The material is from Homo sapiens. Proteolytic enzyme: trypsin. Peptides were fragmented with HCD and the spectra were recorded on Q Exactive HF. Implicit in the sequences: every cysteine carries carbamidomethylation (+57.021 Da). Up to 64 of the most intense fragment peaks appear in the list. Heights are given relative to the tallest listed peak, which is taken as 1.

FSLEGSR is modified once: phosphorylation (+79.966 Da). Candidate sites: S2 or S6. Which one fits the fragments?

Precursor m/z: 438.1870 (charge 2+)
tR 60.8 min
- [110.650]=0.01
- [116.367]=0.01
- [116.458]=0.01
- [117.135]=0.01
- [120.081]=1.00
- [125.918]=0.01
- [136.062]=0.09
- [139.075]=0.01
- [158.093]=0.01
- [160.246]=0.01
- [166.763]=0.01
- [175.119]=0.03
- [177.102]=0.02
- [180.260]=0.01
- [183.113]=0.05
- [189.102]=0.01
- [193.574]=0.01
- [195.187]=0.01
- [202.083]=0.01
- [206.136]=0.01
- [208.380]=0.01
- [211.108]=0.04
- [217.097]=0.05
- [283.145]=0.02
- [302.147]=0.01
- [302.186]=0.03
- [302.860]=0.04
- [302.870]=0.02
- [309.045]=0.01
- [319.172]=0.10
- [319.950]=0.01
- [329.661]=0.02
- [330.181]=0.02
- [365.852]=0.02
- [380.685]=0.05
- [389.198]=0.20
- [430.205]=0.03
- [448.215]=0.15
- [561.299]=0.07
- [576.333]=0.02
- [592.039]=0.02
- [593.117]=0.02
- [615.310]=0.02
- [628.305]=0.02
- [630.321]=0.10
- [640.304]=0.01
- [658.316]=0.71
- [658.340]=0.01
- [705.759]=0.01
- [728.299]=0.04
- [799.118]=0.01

S2 carries the modification: FS(+79.97)LEGSR. The fragment evidence, y3 at 319.172, y4 at 448.215 and y5 at 561.299, agrees with S2 but not with S6.

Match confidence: high
Annotated peaks: imm(F) = 120.081, y1-NH3 = 158.093, y1 = 175.119, b2-H3PO4 = 217.097, y3-NH3 = 302.147, y3 = 319.172, b3-H3PO4 = 330.181, precursor-H3PO4++ = 389.198, y4-H2O = 430.205, y4 = 448.215, y5 = 561.299, y6-H3PO4 = 630.321, y6 = 728.299